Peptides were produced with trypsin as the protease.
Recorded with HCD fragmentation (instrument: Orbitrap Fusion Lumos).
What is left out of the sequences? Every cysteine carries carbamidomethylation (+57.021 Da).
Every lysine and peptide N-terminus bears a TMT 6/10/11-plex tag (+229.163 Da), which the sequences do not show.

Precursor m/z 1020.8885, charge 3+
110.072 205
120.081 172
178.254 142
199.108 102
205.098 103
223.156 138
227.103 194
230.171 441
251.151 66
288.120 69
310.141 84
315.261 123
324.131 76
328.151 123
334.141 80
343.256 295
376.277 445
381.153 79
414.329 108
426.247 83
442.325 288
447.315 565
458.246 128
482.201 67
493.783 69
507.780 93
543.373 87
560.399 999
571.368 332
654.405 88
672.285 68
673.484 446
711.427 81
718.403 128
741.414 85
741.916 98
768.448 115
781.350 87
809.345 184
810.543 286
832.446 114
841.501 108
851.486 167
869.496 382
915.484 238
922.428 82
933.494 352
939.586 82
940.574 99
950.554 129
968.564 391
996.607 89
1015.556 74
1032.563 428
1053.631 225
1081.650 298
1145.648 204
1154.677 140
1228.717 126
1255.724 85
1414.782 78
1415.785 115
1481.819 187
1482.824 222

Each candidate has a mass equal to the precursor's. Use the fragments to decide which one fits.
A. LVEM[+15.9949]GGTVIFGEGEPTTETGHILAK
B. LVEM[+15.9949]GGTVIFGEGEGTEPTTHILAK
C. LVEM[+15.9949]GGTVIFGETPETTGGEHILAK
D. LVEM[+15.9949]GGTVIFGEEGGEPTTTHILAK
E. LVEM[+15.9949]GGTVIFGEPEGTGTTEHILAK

The peptide is LVEM[+15.9949]GGTVIFGETPETTGGEHILAK (C). Matched b and y ion counts: 13 for A, 13 for B, 20 for C, 13 for D and 14 for E.

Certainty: 0.99
Marked peaks:
y3 560.399
y2 447.315
y4 673.484
y1 376.277
whole tag 230.171
b8 1032.563
b8-64 968.564
b7-64 869.496
b7 933.494
b3 571.368
b9-64 1081.650
b1 343.256
b2 442.325
y5 810.543
b7-18 915.484
y8 1053.631
y12 isotope 1482.824
Imm-H 110.072
b9 1145.648
internal-PE 227.103
y12 1481.819
Imm-F 120.081
y9 1154.677
internal-HI-28 223.156
b4 718.403
b10-64 1228.717
internal-ETP 328.151
a1 315.261
b6-64 768.448
b12-64 isotope 1415.785
b6 832.446
a2 414.329
internal-FG 205.098
internal-TP 199.108
y12^2+ isotope 741.916
y7 996.607
b4-64 654.405
a3 543.373
y10 1255.724
y12^2+ 741.414
internal-ETP-18 310.141
y6 939.586
b5-64 711.427
internal-FGE 334.141
internal-GGEH 381.153
b12-64 1414.782
internal-GEH 324.131
internal-GET 288.120
internal-HI 251.151